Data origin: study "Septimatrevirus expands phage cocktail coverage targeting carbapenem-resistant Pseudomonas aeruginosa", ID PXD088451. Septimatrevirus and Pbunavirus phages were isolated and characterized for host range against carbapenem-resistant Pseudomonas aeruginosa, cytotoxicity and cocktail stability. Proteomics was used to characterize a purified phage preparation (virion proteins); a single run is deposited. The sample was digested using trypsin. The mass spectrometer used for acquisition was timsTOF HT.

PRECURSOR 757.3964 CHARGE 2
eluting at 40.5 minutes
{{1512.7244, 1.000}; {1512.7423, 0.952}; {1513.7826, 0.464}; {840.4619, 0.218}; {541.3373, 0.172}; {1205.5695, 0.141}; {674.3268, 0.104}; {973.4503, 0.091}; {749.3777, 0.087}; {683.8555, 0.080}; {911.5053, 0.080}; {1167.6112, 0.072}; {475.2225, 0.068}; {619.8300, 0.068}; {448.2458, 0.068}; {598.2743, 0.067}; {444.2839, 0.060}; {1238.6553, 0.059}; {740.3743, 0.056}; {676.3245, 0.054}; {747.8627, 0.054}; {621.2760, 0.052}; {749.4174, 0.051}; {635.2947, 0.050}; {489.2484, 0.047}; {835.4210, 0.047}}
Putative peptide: FQAQQAGQNPPSIK, 0.99
Chemical formula: C66H104N20O21; Precursor error: +6.4 ppm; Intensity explained: 34%; Backbone bonds with an ion: 7 of 13; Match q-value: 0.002; Residues whose order the peaks leave open: G7-N9, P11-K14
Peak labels: 444.2839: y4 | 541.3373: y5 | 619.8300: y12^2 | 674.3268: b6 | 683.8555: y13^2 | 840.4619: y8 | 911.5053: y9 | 973.4503: b9 | 1167.6112: y11 | 1238.6553: y12 | 1513.7826: prec